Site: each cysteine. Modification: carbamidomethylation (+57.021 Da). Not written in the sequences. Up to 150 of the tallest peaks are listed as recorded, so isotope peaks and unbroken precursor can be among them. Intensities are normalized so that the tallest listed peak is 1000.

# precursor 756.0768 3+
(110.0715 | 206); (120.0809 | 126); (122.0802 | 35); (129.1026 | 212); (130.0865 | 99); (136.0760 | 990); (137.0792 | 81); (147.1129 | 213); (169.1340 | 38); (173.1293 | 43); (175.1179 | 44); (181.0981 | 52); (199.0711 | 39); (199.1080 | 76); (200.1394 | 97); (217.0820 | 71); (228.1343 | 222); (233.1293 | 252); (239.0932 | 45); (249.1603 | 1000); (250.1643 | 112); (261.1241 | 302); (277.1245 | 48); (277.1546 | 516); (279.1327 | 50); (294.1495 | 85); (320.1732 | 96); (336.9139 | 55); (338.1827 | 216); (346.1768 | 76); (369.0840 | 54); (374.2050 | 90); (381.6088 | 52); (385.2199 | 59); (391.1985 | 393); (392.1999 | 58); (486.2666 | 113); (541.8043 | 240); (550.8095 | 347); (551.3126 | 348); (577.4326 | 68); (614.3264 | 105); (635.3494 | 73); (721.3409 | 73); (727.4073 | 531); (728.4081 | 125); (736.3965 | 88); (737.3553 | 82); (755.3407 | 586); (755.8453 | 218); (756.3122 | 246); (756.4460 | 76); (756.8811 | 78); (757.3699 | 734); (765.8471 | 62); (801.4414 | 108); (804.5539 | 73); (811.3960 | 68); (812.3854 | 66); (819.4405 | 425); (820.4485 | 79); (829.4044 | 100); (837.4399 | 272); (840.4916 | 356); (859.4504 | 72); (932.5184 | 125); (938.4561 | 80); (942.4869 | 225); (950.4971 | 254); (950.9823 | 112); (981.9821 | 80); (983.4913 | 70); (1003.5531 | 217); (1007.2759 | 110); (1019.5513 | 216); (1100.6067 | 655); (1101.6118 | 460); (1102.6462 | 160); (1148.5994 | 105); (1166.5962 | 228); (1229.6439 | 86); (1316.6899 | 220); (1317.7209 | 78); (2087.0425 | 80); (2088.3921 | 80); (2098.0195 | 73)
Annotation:
249.1603	internal-YI-CO
136.0760	imm Y
1100.6067	y9
727.4073	y6
277.1546	internal-YI
1101.6118	y9+i
819.4405	b8-H2O
840.4916	y7
551.3126	y9²⁺+i
550.8095	y9²⁺
261.1241	internal-PY
837.4399	b8
233.1293	internal-PY-CO
541.8043	y9-H2O²⁺
1166.5962	b11
1316.6899	y11
1003.5531	y8
1019.5513	b10-H2O
338.1827	b3
147.1129	y1
129.1026	y1-H2O
110.0715	imm H
932.5184	b9-H2O
728.4081	y6+i
486.2666	y4
250.1643	internal-YI-CO+i
614.3264	y5
1148.5994	b11-H2O
130.0865	y1-NH3
320.1732	b3-H2O
374.2050	internal-PYI
736.3965	b7
1229.6439	y10
137.0792	imm Y+i
820.4485	b8-H2O+i
199.1080	internal-PT
635.3494	b6
217.0820	internal-SE
385.2199	y3
181.0981	internal-PT-H2O
173.1293	a2
199.0711	internal-SE-H2O
First choice: SLHPTVTTISEPYIIQTHTK, 99%
Elemental formula: C102H164N26O32; Mass error: +3.6 ppm; Matched intensity: 64%; Bond coverage: 14 of 19; From protein: Leucine-rich repeat-containing protein 4 (LRRC4, Q9HBW1); Neutral mass: 2265.209 Da; Order not shown by the fragments: S1-H3, P4-V6, H18-T19

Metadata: Organism of origin: Homo sapiens. Method used for fragmentation: HCD.